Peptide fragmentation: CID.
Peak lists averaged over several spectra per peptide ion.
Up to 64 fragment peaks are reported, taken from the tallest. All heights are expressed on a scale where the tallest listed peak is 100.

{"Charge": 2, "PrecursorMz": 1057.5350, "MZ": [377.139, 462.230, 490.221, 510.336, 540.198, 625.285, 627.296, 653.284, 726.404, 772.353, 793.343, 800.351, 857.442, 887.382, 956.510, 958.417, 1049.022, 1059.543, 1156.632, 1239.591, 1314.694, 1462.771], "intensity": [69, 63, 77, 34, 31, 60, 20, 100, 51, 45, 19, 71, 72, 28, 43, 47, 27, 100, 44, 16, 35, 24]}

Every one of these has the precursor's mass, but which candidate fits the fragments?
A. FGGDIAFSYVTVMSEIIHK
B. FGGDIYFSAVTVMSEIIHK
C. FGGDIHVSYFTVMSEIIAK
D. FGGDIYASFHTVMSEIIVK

Final answer: B, FGGDIYFSAVTVMSEIIHK.

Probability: 0.99
What each peak is:
b4: 377.14
a5: 462.23
b5: 490.22
y4: 510.34
a6: 625.29
b6: 653.28
y6: 726.40
a7: 772.35
b7: 800.35
y7: 857.44
b8: 887.38
y8: 956.51
b9: 958.42
y10: 1156.63
b12-H2O: 1239.59
y12: 1314.69